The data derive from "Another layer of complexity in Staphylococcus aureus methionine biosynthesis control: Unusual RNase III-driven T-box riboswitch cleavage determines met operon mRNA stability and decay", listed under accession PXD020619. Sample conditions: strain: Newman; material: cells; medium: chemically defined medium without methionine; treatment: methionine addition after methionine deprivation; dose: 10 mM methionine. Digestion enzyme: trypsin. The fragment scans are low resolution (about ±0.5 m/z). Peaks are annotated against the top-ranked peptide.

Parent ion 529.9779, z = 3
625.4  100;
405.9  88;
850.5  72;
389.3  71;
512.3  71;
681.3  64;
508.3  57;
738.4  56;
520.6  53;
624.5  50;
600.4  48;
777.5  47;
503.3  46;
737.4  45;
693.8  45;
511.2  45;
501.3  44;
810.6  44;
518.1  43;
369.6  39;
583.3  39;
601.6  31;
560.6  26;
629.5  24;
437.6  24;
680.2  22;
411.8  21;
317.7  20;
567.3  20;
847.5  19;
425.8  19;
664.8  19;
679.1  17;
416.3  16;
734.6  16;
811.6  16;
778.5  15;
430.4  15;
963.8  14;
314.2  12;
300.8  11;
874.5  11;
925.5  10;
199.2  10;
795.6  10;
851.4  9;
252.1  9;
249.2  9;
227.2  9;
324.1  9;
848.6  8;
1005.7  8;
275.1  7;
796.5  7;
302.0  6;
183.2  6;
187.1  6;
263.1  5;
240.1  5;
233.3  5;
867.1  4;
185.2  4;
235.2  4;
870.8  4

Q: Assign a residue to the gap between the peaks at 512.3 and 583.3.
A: A gap of 71.0 fits alanine (A), residue mass 71.0.

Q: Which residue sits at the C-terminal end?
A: K (lysine).

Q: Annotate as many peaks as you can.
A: 199.2 = a_2+, 227.2 = b_2+, 314.2 = a_3+, 324.1 = b_3-H2O+, 369.6 = b_8++ or y_6++, 425.8 = b_9++, 503.3 = y_9++, 512.3 = b_5+, 567.3 = y_11++, 583.3 = b_6+, 625.4 = y_5+, 681.3 = y_13++, 737.4 = b_8+, 738.4 = y_6+, 850.5 = b_9+, 1005.7 = y_9+

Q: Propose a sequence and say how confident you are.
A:
1. LLDLGAPGIIVQNEK[Label:13C(6)15N(2)], 0.99

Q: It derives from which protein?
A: DNA-directed RNA polymerase subunit beta' (rpoC, P0C1T4), residues 271 to 285; it is shared, with other genes numbering 2.